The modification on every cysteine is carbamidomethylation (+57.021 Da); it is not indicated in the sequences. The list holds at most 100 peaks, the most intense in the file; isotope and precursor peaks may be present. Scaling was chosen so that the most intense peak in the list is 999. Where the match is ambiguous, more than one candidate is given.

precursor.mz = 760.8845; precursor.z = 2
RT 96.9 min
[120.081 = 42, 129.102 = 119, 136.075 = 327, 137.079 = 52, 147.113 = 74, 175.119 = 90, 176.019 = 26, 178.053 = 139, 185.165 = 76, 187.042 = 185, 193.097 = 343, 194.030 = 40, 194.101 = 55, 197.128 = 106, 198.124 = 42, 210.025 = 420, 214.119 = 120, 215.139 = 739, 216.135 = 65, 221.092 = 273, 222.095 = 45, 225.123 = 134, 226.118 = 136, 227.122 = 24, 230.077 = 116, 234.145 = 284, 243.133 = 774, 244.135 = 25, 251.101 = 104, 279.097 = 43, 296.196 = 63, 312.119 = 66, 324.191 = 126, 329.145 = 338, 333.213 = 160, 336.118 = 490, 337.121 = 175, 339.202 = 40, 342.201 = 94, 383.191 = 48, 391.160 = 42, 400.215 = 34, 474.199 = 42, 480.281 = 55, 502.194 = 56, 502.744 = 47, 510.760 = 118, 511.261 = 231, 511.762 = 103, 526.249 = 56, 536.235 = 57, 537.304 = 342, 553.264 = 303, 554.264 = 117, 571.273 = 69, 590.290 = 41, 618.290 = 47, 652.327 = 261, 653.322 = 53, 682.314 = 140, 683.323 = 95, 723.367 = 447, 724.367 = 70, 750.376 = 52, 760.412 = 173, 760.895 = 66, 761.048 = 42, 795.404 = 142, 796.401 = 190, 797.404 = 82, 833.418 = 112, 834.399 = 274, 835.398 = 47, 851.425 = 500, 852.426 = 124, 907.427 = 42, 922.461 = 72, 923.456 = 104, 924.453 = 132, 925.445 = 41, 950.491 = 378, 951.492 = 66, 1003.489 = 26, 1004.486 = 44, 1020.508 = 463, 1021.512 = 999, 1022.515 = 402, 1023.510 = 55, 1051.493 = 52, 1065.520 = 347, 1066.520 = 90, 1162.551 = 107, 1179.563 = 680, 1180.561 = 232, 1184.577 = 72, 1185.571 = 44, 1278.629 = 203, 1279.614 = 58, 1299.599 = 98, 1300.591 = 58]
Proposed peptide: ELVNDVQADGFVSK [very high]
Theoretical neutral mass: 1519.7518 Da | Share of listed intensity explained: 50% | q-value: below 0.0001 | Taxon: Drosophila melanogaster | Neutral mass: 1519.754 Da | Residues the ladder does not order: E1-L2
Explained peaks: b2 243.133, a2 215.139, y11 1179.563, y8 851.425, y7 723.367, y9 950.491, y10 1065.520, y5 537.304, int(VND) 329.145, b5-H2O 553.264, y2 234.145, y8-NH3 834.399, y6 652.327, y11+i 1180.561, y12 1278.629, y3 333.213, b2-H2O 225.123, b3-H2O 324.191, y8+i 852.426, int(VN) 214.119, y1-H2O 129.102, b5-H2O+i 554.264, int(ND) 230.077, y8-H2O 833.418, b3 342.201, y10+i 1066.520, y1 147.113, y7+i 724.367, b5 571.273, y9+i 951.492, y2-H2O 216.135, y4 480.281, y8-NH3+i 835.398, immonium F 120.081, int(ADGF) 391.160, y11(2+) 590.290, b2+i 244.135
Likely co-fragmented peptide: GYDYPQLESYQR, charge 2, m/z 759.85; its peaks: y1 175.119, b2 221.092, b3 336.118, y5 682.314, y6 795.404, y7 923.456, y8 1020.508

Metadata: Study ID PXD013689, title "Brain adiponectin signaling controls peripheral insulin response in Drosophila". The analysed material came from Drosophila melanogaster. Proteolysis: trypsin. The peptides were measured on Q Exactive.